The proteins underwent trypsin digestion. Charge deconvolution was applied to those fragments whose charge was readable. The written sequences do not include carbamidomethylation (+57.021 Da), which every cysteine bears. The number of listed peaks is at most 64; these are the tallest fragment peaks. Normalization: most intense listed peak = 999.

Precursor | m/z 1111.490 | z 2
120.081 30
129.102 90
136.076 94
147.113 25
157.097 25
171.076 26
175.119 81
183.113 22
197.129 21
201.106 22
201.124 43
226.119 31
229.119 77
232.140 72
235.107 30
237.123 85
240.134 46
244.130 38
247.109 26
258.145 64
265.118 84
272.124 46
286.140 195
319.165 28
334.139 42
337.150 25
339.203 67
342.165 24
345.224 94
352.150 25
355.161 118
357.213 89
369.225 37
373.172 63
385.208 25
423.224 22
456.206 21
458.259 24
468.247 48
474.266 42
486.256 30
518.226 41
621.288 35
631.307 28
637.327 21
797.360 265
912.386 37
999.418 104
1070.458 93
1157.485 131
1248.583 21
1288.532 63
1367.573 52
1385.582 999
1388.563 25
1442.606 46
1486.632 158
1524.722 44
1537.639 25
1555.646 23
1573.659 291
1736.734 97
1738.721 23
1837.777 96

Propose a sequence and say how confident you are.
LN[Deamidated]GVTYSTPMSASDCYELGR, probability 95%

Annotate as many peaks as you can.
internal GV-CO: 129.102
immonium Y: 136.076
internal GV: 157.097
y1: 175.119
a2: 201.124
b2: 229.119
y2: 232.140
internal TY-CO: 237.123
internal TY-H2O: 247.109
a3: 258.145
internal TY: 265.118
internal N[Deamidated]GV: 272.124
b3: 286.140
internal TYS-H2O: 334.139
y3: 345.224
internal TYS: 352.150
a4: 357.213
internal N[Deamidated]GVT: 373.172
b4: 385.208
a5: 458.259
b5-H2O: 468.247
y4: 474.266
b5: 486.256
b6-H2O: 631.307
y5: 637.327
y6: 797.360
y7: 912.386
y8: 999.418
y9: 1070.458
y10: 1157.485
y11: 1288.532
y12-H2O: 1367.573
y12: 1385.582
y13: 1486.632
y14-H2O: 1555.646
y14: 1573.659
y15: 1736.734
y16: 1837.777

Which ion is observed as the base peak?
It is y12 at m/z 1385.582: the last 12 residues (PMSASDCYELGR), charge 1+.